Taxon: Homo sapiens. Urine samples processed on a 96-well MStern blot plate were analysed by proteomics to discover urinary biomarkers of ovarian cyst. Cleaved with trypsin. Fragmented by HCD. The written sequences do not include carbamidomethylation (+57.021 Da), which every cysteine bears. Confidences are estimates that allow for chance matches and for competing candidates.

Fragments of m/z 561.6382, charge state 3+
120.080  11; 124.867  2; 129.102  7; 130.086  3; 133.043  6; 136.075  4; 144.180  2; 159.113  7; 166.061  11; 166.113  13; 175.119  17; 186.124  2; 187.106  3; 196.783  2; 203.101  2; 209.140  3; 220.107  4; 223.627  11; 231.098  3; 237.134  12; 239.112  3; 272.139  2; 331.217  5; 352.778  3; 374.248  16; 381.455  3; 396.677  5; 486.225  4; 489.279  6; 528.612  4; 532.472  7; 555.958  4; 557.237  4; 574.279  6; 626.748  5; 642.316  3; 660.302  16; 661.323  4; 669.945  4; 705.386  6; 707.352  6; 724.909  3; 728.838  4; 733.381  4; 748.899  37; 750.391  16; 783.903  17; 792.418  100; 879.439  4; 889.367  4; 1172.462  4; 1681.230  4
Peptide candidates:
1. VSSFRVKENFDKAR: high, 99%
Modified residues: none; Formula: C74H119N23O22; Share of listed intensity explained: 56%; Bonds covered: 8 of 13; From protein: Retinol-binding protein 4 (RBP4, P02753); Residues the ladder does not order: F4-K7, N9-F10, K12-A13
Annotation: 175.119 = y(1)+ | 374.248 = y(3)+ | 489.279 = y(4)+ | 750.391 = y(6)+ | 879.439 = y(7)+ | 705.386 = y(11)++ | 748.899 = y(12)++ | 792.418 = y(13)++ | 528.612 = y(13)+++ | 187.106 = b(2)+ | 783.903 = y(13)-NH3++ | 159.113 = a(2)+ | 555.958 = p-NH3+++ | 120.080 = F immonium